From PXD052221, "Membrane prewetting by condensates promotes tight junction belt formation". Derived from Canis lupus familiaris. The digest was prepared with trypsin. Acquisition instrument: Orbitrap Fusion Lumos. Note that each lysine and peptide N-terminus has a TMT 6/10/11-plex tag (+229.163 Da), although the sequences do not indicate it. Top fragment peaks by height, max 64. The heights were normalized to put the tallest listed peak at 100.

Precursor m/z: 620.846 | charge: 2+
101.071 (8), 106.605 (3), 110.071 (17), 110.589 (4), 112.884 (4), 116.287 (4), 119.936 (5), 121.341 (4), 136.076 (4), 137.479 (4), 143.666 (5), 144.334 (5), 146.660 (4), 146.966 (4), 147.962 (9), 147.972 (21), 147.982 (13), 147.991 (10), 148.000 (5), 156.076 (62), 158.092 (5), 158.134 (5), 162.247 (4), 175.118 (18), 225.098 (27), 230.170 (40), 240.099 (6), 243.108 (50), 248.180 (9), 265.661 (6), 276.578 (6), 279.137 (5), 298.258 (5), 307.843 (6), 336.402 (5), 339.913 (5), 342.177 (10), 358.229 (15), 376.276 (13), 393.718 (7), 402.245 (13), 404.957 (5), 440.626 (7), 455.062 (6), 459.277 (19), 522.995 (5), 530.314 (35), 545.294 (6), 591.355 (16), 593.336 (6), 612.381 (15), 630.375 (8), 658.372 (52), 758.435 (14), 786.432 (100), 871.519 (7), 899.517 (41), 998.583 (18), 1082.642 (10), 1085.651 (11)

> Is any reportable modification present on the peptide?
Modifications to report: none.

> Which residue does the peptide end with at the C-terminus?
Histidine (H).

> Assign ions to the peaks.
156.076 [y1 +H] | 243.108 [y2 +S] | 342.177 [y3 +V] | 358.229 [b1 +Q] | 459.277 [b2 +T] | 530.314 [b3 +A] | 658.372 [b4 +Q] | 786.432 [b5 +Q] | 899.517 [b6 +I] | 998.583 [b7 +V] | 225.098 [y2-H2O] | 630.375 [a4] | 758.435 [a5] | 871.519 [a6] | 101.071 [Imm-Q] | 110.071 [Imm-H] | 230.170 [cleaved tag]

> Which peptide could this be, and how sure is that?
{"QTAQQIVSH": 0.99}

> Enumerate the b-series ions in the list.
b1, b2, b3, b4, b5, b6 and b7.

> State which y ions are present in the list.
y1, y2 and y3.

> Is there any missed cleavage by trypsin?
Missed sites: 0.